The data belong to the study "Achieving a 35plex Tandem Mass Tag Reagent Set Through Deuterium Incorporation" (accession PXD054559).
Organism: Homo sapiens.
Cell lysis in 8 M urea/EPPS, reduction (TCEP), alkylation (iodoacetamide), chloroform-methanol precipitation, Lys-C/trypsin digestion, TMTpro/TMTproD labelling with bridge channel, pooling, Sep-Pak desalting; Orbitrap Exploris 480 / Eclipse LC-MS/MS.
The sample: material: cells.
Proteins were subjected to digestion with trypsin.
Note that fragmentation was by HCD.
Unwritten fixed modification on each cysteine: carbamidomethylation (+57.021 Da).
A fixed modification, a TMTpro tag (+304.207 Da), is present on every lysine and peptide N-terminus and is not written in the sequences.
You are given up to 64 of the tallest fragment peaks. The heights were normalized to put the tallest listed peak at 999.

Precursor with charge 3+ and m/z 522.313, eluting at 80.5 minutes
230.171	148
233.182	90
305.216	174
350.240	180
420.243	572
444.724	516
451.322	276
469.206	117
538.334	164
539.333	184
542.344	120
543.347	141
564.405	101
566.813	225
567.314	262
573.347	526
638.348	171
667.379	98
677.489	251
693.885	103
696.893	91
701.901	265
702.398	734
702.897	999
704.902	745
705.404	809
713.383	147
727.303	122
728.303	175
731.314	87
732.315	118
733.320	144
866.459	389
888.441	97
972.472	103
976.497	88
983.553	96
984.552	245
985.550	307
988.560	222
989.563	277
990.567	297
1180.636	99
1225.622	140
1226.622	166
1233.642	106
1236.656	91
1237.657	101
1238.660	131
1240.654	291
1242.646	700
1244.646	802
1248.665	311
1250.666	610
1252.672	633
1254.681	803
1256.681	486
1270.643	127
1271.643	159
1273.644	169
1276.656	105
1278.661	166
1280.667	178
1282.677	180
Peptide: DFAIDIIK with a sodium ion in place of a proton (+21.982 Da) (unlocalised)
Match confidence: tentative, 40%
What each peak is: [(305.216, "tag ion"), (420.243, "b1"), (451.322, "y1"), (564.405, "y2"), (567.314, "b2"), (573.347, "y7(2+)"), (638.348, "b3"), (677.489, "y3"), (888.441, "b5")]